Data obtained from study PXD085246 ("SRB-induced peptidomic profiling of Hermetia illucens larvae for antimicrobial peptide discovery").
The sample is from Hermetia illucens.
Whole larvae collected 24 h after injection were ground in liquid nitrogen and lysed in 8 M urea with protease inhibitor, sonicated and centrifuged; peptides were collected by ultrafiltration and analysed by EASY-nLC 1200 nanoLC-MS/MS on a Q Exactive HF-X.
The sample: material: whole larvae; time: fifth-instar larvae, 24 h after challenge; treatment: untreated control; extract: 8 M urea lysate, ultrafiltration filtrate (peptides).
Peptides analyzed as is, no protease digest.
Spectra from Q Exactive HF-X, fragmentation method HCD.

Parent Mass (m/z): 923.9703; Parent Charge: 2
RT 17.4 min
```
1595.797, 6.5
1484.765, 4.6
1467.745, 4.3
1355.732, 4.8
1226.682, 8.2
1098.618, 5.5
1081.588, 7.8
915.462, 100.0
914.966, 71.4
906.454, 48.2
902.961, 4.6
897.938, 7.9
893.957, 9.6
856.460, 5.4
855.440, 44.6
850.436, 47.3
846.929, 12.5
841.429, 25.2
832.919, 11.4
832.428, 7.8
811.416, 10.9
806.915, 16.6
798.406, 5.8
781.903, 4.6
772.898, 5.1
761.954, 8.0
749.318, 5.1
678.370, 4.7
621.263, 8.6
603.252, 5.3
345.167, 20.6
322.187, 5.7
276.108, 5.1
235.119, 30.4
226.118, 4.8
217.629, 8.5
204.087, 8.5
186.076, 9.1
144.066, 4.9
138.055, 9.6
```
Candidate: HPQEEQPQGQPIRRF, probability 99%
Mods: none | Mass error: +1.4 ppm | Share of listed intensity explained: 68% | Protein: Uncharacterized protein (HERILL_LOCUS5467, A0A7R8ULW8) | Residues: 112-126 | Taxon: Hermetia illucens | Precursor neutral mass: 1845.926 Da
Assignments: 915.462 parent-NH3^2 | 914.966 parent-H2O^2 | 855.440 y14^2 | 235.119 b2 | 841.429 b14^2 | 345.167 b3-H2O | 806.915 y13^2 | 846.929 y14-NH3^2 | 832.919 b14-NH3^2 | 621.263 b5 | 1226.682 y10 | 832.428 b14-H2O^2 | 1081.588 y9-NH3 | 1595.797 y13-NH3 | 798.406 y13-NH3^2 | 322.187 y2 | 1098.618 y9 | 603.252 b5-H2O | 749.318 b6 | 226.118 internal PQ | 1355.732 y11 | 678.370 y11^2 | 1484.765 y12 | 1467.745 y12-NH3